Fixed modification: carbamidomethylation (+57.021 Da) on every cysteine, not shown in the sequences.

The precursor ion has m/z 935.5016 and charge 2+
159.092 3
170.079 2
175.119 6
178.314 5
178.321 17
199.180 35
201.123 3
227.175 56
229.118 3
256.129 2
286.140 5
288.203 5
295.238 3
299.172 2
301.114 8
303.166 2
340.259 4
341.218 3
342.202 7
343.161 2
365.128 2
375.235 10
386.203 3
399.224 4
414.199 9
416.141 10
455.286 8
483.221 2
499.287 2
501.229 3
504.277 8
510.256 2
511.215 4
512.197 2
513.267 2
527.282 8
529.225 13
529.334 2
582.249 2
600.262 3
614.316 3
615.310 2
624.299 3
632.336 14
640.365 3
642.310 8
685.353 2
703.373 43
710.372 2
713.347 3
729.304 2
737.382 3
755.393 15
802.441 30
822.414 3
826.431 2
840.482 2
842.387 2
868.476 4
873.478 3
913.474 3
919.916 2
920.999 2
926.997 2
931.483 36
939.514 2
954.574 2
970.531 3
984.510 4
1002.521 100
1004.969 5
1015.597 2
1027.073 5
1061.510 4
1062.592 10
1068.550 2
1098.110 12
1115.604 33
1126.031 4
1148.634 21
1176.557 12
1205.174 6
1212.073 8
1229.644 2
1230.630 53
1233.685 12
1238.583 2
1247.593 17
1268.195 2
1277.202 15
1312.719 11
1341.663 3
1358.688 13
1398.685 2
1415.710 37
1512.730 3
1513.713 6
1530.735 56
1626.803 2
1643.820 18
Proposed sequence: ILIDGQDIAEVAQESLR
Chance of being right: 0.99
Monoisotopic mass: 1868.9844 Da
Error: +2.3 ppm
Bonds covered: 15 of 16
Residues whose order the peaks leave open: none
Fragment assignments:
175.119: y1
199.180: a2
201.123: internal-SL
227.175: b2
229.118: internal-ID
286.140: internal-IDG
288.203: y2
299.172: internal-VAQ
301.114: internal-DGQ
340.259: b3
342.202: internal-LID
375.235: y3
399.224: internal-LIDG
414.199: internal-IDGQ
416.141: internal-DGQD
455.286: b4
504.277: y4
615.310: y5-NH3
632.336: y5
640.365: b6
703.373: y6
737.382: b7-H2O
755.393: b7
802.441: y7
822.414: y15 2+
840.482: a8
868.476: b8
913.474: y8-H2O
931.483: y8
939.514: b9
984.510: y9-H2O
1002.521: y9
1068.550: b10
1115.604: y10
1230.630: y11
1341.663: y12-NH3
1358.688: y12
1398.685: y13-NH3
1415.710: y13
1512.730: y14-H2O
1513.713: y14-NH3
1530.735: y14
1626.803: y15-NH3
1643.820: y15

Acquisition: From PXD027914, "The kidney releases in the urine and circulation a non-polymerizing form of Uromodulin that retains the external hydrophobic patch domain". Experimental condition: organism: Homo sapiens; method: Orbitrap Fusion Lumos, trypsin digest, EThcD. The proteins underwent trypsin digestion. Dissociation method: HCD.